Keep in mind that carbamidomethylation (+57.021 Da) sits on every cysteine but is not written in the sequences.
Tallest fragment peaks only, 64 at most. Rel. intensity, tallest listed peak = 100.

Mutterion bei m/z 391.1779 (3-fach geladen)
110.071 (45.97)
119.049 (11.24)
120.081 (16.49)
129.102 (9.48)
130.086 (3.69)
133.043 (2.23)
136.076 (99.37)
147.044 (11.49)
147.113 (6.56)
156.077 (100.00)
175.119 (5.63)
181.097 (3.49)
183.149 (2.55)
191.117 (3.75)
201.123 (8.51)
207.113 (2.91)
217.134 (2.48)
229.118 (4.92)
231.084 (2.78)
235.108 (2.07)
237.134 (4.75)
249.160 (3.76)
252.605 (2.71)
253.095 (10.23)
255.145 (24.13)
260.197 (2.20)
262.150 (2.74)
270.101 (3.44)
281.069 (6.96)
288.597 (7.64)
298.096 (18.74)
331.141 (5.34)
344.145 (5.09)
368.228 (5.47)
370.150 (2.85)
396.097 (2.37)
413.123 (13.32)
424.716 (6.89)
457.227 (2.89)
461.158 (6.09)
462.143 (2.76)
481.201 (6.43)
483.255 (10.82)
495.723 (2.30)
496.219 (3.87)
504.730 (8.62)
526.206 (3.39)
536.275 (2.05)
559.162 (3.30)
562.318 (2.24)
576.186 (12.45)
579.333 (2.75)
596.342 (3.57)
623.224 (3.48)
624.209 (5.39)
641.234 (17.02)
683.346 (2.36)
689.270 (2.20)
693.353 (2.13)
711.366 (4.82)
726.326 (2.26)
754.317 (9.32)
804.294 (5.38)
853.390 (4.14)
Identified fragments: y1 (156.077), y2 (255.145), y3 (368.228), y4 (483.255), y5 (596.342), y6 (711.366), y7^2 (424.716), y8^2 (504.730), b3 (461.158), b3^2 (231.084), b4 (576.186), b4^2 (288.597), b5 (689.270), b6 (804.294), y2-H2O (237.134), y6-H2O (693.353), y8-H2O^2 (495.723), int DL-CO (201.123), int DL (229.118), int HD (253.095), int CH-CO (270.101), int CH (298.096), int DLD (344.145), int CHD (413.123), int DLDI (457.227), int HDLD (481.201), int CHDL (526.206), immonium H (110.071), immonium C(cam) (133.043), immonium Y (136.076)
Proposed sequence: YCHDLDIVH (very high, 99%)
Modified residues: only the fixed ones | Explained intensity: 72% | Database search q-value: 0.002 | Neutral mass: 1170.512 Da | Order not shown by the fragments: none

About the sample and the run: Conditions of this sample: run type: standard; material: synthetic tryptic peptide pool. The mass spectrometer used was Orbitrap Fusion ETD, with HCD as the fragmentation method. The peptides are synthetic standards.